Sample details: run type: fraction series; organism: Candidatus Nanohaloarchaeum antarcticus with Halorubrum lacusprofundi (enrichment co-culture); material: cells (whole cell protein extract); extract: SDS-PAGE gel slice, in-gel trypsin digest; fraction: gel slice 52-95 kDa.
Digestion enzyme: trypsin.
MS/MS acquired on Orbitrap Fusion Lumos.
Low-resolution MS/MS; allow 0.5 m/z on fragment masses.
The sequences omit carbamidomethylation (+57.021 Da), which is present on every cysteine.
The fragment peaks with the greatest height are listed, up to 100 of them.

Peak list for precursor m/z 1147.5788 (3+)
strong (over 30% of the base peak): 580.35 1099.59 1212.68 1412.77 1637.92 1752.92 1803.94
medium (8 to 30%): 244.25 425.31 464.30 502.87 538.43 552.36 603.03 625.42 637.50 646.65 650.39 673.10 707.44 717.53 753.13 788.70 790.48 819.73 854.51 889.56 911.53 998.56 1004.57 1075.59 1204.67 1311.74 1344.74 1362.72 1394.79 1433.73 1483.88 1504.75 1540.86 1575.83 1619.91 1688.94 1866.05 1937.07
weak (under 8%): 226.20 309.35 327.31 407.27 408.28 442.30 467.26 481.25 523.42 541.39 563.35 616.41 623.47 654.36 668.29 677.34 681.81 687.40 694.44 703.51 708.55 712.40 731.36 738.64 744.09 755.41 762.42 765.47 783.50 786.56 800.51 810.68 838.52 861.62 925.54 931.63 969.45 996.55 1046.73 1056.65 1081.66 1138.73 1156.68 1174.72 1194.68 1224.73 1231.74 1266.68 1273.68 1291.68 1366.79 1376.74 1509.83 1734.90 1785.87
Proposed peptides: {"LHDDVPIVDAESAAAAIDPGATVLTSGFGSVGYPK": "very strong"}
Mods: none; Calculated mass: 3439.7147 Da; Intensity explained: 80%; Bonds covered: 30 of 34; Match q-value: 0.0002; Residues whose order the peaks leave open: L1-D4, P34-K35
Fragment assignments: y2 = 244.25 | y3 = 407.27 | y4 = 464.30 | y5 = 563.35 | y6 = 650.39 | y7 = 707.44 | y8 = 854.51 | y9 = 911.53 | y10 = 998.56 | y11 = 1099.59 | y12 = 1212.68 | y13 = 1311.74 | y14 = 1412.77 | y15 = 1483.88 | y16 = 1540.86 | y17 = 1637.92 | y17++ = 819.73 | y18 = 1752.92 | y19 = 1866.05 | y20 = 1937.07 | b4 = 481.25 | b5 = 580.35 | b6 = 677.34 | b7 = 790.48 | b8 = 889.56 | b9++ = 502.87 | b10++ = 538.43 | b11 = 1204.67 | b11++ = 603.03 | b12 = 1291.68 | b12++ = 646.65 | b13 = 1362.72 | b14 = 1433.73 | b14++ = 717.53 | b15 = 1504.75 | b15++ = 753.13 | b16 = 1575.83 | b16++ = 788.70 | b17 = 1688.94 | b18 = 1803.94 | y2-H2O = 226.20 | y11-H2O = 1081.66 | y12-H2O = 1194.68 | y14-H2O = 1394.79 | y17-H2O = 1619.91 | y18-H2O = 1734.90 | y25-H2O++ = 1174.72 | b12-H2O = 1273.68 | b12-H2O++ = 637.50 | b13-H2O = 1344.74 | b22-H2O++ = 1056.65 | a5 = 552.36 | b9 or y21++ = 1004.57 | b10 or y23++ = 1075.59 | y7 13C = 708.55